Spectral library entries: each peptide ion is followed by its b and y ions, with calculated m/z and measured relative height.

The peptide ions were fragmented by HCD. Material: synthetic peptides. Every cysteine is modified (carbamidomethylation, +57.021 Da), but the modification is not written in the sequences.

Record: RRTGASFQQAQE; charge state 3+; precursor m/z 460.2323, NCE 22
148.060 = 250 (y1+)
276.119 = 130 (y2+)
347.156 = 20 (y3+)
388.712 = 60 (b7++)
452.741 = 330 (b8++)
516.770 = 749 (b9++)
552.289 = 999 (b10++)
616.318 = 659 (b11++)

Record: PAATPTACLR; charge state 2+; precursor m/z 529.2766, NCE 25
169.097 = 260 (b2+)
175.119 = 10 (y1+)
240.134 = 260 (b3+)
341.182 = 480 (b4+)
359.189 = 50 (y6++)
409.713 = 30 (y7++)
448.234 = 10 (y3+)
519.271 = 10 (y4+)
620.318 = 30 (y5+)
717.371 = 999 (y6+)
818.419 = 220 (y7+)
889.456 = 400 (y8+)
960.493 = 140 (y9+)

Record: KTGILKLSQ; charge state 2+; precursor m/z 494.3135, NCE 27
147.076 = 397 (y1+)
230.150 = 167 (b2+)
234.108 = 359 (y2+)
347.193 = 64 (y3+)
377.763 = 13 (b7++)
400.255 = 103 (b4+)
421.279 = 77 (b8++)
475.287 = 256 (y4+)
513.340 = 192 (b5+)
588.372 = 346 (y5+)
641.434 = 141 (b6+)
701.456 = 64 (y6+)
754.519 = 205 (b7+)
758.477 = 781 (y7+)
841.551 = 333 (b8+)
859.525 = 999 (y8+)

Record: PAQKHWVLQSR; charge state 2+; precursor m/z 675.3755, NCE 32
169.097 = 133 (b2+)
175.119 = 111 (y1+)
262.151 = 67 (y2+)
297.156 = 444 (b3+)
390.210 = 89 (y3+)
425.251 = 178 (b4+)
463.254 = 133 (y7++)
503.294 = 222 (y4+)
527.301 = 89 (y8++)
562.310 = 22 (b5+)
591.331 = 89 (y9++)
602.362 = 311 (y5+)
626.849 = 200 (y10++)
748.389 = 89 (b6+)
788.441 = 755 (y6+)
847.457 = 44 (b7+)
925.500 = 999 (y7+)
960.541 = 22 (b8+)
1053.595 = 266 (y8+)
1181.654 = 44 (y9+)
1252.691 = 22 (y10+)

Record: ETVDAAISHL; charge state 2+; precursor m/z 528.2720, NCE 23
132.102 = 120 (y1+)
231.098 = 220 (b2+)
269.161 = 110 (y2+)
330.166 = 20 (b3+)
356.193 = 400 (y3+)
363.693 = 20 (y7++)
413.227 = 160 (y8++)
445.193 = 30 (b4+)
463.751 = 50 (y9++)
469.277 = 569 (y4+)
516.230 = 20 (b5+)
540.314 = 789 (y5+)
587.267 = 30 (b6+)
611.351 = 500 (y6+)
726.378 = 999 (y7+)
825.446 = 529 (y8+)
926.494 = 40 (y9+)

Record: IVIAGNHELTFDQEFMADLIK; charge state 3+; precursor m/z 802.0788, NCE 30
147.113 = 250 (y1+)
213.160 = 999 (b2+)
260.197 = 230 (y2+)
326.244 = 160 (b3+)
373.281 = 180 (y3+)
397.281 = 40 (b4+)
488.308 = 170 (y4+)
559.345 = 380 (y5+)
678.829 = 40 (y11++)
690.385 = 370 (y6+)
784.391 = 150 (b14++)
834.447 = 170 (b8+)
837.454 = 709 (y7+)
918.945 = 50 (y15++)
947.531 = 210 (b9+)
966.496 = 390 (y8+)
1004.478 = 60 (y17++)
1039.996 = 130 (y18++)
1048.579 = 230 (b10+)
1094.555 = 190 (y9+)
1096.538 = 460 (y19++)
1195.647 = 50 (b11+)
1209.582 = 180 (y10+)
1310.674 = 160 (b12+)
1356.650 = 70 (y11+)
1457.698 = 110 (y12+)

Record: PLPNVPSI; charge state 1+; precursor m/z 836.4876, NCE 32
211.144 = 230 (b2+)
219.134 = 50 (y2+)
308.197 = 70 (b3+)
316.187 = 999 (y3+)
415.255 = 230 (y4+)
422.240 = 490 (b4+)
521.308 = 979 (b5+)
618.361 = 60 (b6+)
626.351 = 779 (y6+)
705.393 = 20 (b7+)
739.435 = 60 (y7+)

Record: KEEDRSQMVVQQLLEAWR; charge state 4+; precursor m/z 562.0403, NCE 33
175.119 = 210 (y1+)
337.685 = 50 (y5++)
361.198 = 90 (y2+)
368.510 = 30 (b9+++)
394.227 = 10 (y6++)
401.533 = 30 (b10+++)
432.235 = 340 (y3+)
437.207 = 60 (b7++)
444.219 = 70 (b11+++)
486.905 = 40 (b12+++)
502.214 = 10 (b4+)
502.727 = 200 (b8++)
524.600 = 20 (b13+++)
552.261 = 769 (b9++)
561.278 = 809 (y4+)
601.795 = 779 (b10++)
658.315 = 40 (b5+)
665.825 = 539 (b11++)
674.362 = 999 (y5+)
729.854 = 470 (b12++)
786.396 = 100 (b13++)
787.446 = 190 (y6+)
915.505 = 50 (y7+)
1004.447 = 20 (b8+)
1103.515 = 40 (b9+)
1202.583 = 40 (b10+)
1330.642 = 10 (b11+)

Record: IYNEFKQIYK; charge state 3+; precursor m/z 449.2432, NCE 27
147.113 = 90 (y1+)
277.155 = 30 (b2+)
310.176 = 100 (y2+)
413.745 = 40 (y6++)
423.260 = 30 (y3+)
478.266 = 30 (y7++)
535.287 = 380 (y8++)
551.319 = 60 (y4+)
616.819 = 999 (y9++)
679.414 = 60 (y5+)
826.482 = 90 (y6+)
923.462 = 50 (b7+)
955.525 = 60 (y7+)
1069.568 = 20 (y8+)

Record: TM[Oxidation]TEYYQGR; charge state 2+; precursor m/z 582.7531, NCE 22
175.119 = 10 (y1+)
232.140 = 120 (y2+)
249.090 = 629 (b2+)
350.138 = 120 (b3+)
360.199 = 100 (y3+)
458.712 = 20 (y7++)
479.181 = 130 (b4+)
523.262 = 220 (y4+)
532.229 = 110 (y8++)
642.244 = 60 (b5+)
686.326 = 340 (y5+)
805.307 = 20 (b6+)
815.368 = 210 (y6+)
916.416 = 999 (y7+)
933.366 = 20 (b7+)

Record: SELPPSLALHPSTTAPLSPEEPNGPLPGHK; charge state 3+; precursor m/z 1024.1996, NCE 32
217.082 = 999 (b2+)
284.172 = 67 (y2+)
330.166 = 168 (b3+)
341.193 = 79 (y3+)
427.219 = 67 (b4+)
438.246 = 685 (y4+)
458.754 = 67 (y9++)
551.330 = 45 (y5+)
636.323 = 370 (y12++)
648.383 = 79 (y6+)
679.839 = 157 (y13++)
705.404 = 236 (y7+)
724.388 = 34 (b7+)
784.907 = 157 (y15++)
819.447 = 79 (y8+)
820.426 = 45 (y16++)
908.509 = 56 (b9+)
916.500 = 898 (y9+)
1013.516 = 79 (y20++)
1045.568 = 247 (b10+)
1271.638 = 819 (y12+)
1322.690 = 202 (y26++)
1358.670 = 258 (y13+)
1371.216 = 393 (y27++)
1471.754 = 112 (y14+)
1502.785 = 67 (b15+)
1568.807 = 270 (y15+)
1712.922 = 45 (b17+)
1740.891 = 56 (y17+)

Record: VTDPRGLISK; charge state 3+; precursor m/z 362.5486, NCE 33
147.113 = 310 (y1+)
201.123 = 60 (b2+)
234.145 = 360 (y2+)
347.229 = 30 (y3+)
385.748 = 999 (y7++)
493.785 = 20 (y9++)
517.334 = 20 (y5+)
770.488 = 70 (y7+)

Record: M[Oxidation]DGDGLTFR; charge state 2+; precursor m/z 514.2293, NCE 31
175.119 = 210 (y1+)
263.070 = 380 (b2+)
320.091 = 90 (b3+)
322.187 = 190 (y2+)
423.235 = 779 (y3+)
435.118 = 80 (b4+)
536.319 = 180 (y4+)
593.341 = 749 (y5+)
708.367 = 380 (y6+)
765.389 = 999 (y7+)
880.416 = 460 (y8+)

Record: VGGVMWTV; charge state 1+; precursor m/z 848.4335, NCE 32
118.086 = 24 (y1+)
157.097 = 82 (b2+)
214.119 = 928 (b3+)
219.134 = 282 (y2+)
313.187 = 999 (b4+)
405.213 = 329 (y3+)
444.228 = 576 (b5+)
536.254 = 71 (y4+)
630.307 = 529 (b6+)
731.354 = 282 (b7+)